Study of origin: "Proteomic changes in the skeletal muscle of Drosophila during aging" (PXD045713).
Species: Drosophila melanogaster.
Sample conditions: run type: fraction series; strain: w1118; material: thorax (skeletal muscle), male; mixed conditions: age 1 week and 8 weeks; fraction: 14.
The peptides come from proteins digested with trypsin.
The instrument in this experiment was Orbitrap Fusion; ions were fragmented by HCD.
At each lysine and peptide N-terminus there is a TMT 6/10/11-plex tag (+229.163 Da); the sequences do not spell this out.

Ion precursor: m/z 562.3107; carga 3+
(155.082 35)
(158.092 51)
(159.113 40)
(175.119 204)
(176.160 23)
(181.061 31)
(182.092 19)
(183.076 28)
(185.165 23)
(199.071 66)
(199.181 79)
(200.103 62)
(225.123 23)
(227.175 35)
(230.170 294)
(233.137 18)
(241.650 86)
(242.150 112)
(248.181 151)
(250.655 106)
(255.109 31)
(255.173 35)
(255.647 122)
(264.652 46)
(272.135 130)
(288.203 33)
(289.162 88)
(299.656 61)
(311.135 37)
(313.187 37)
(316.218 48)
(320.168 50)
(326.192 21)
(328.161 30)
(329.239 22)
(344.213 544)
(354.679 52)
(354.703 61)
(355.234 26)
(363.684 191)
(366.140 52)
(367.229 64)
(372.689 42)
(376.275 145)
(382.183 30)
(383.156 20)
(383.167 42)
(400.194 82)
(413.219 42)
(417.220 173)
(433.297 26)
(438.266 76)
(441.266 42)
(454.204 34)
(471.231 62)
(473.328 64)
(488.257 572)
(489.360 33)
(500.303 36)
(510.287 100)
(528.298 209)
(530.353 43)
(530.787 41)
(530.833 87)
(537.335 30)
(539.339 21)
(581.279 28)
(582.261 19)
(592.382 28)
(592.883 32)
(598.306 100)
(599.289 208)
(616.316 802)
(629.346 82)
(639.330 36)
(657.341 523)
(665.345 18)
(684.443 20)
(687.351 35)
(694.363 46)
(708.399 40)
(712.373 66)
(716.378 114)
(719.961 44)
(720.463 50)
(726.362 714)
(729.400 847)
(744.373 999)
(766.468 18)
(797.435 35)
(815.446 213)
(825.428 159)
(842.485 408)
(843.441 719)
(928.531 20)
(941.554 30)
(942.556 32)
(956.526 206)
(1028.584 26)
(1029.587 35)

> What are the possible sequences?
#1 NPSESVILQAQNR: 99%

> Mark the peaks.
  175.119 y1
  289.162 y2
  417.220 y3
  488.257 y4
  616.316 y5
  729.400 y6
  842.485 y7
  941.554 y8
  1028.584 y9
  344.213 b1
  441.266 b2
  528.298 b3
  657.341 b4
  744.373 b5
  843.441 b6
  956.526 b7
  158.092 y1-NH3
  272.135 y2-NH3
  400.194 y3-NH3
  471.231 y4-NH3
  599.289 y5-NH3
  712.373 y6-NH3
  510.287 b3-H2O
  639.330 b4-H2O
  726.362 b5-H2O
  825.428 b6-H2O
  316.218 a1
  500.303 a3
  629.346 a4
  716.378 a5
  815.446 a6
  928.531 a7
  199.181 int IL-CO
  200.103 int QA
  227.175 int IL
  242.150 int LQ
  313.187 int LQA
  328.161 int QAQ
  355.234 int ILQ
  230.170 whole tag
  942.556 y8+i

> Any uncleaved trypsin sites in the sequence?
No, none.